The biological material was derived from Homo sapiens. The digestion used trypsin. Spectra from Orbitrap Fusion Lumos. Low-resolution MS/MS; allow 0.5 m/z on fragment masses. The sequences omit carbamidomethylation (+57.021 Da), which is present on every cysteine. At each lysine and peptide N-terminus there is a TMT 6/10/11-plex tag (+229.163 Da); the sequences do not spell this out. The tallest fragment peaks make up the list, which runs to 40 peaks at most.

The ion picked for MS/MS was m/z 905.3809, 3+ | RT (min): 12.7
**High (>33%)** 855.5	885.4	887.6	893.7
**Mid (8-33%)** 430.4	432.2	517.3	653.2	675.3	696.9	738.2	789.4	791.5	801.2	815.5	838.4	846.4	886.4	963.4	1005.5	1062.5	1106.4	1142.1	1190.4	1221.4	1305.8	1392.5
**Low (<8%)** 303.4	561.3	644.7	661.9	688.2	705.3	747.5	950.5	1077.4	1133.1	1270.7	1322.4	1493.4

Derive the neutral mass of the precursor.
2713.121 Da, found by subtracting 1.00728 from the m/z and multiplying the difference by 3.

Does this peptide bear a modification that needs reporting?
None.

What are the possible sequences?
EASPSNSCQDSTDTESNNEEQR
Chance of being right: 99%

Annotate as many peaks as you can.
b14²⁺ at 855.5; b7-NH3 at 885.4; b3 at 517.3; b19²⁺ at 1142.1; y6 at 789.4; b6 at 815.5; y8 at 1005.5; y3 at 432.2; b7-NH3 iso1 at 886.4; b10 at 1305.8; b12-H2O²⁺ at 738.2; b14-H2O²⁺ at 846.4; y5 at 675.3; y9 at 1106.4; b11 at 1392.5; b9 at 1190.4; b8 at 1062.5; y10 at 1221.4; b2 at 430.4; b16²⁺ at 963.4; y4 at 561.3; y11 at 1322.4; y11²⁺ at 661.9; b19-H2O²⁺ at 1133.1; b12²⁺ at 747.5; b18²⁺ at 1077.4; b21²⁺ at 1270.7; y2 at 303.4; b12 at 1493.4; y12²⁺ at 705.3; y16²⁺ at 950.5

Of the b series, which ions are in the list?
b2, b3, b6, b8, b9, b10, b11, b12, b14, b16, b18, b19 and b21.

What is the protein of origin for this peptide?
DNA-binding protein Ikaros (IKZF1, Q13422), residues 387 to 408.

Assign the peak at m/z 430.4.
m/z: 430.4 | Ion: b2 | Description: the first 2 residues (EA), charge 1+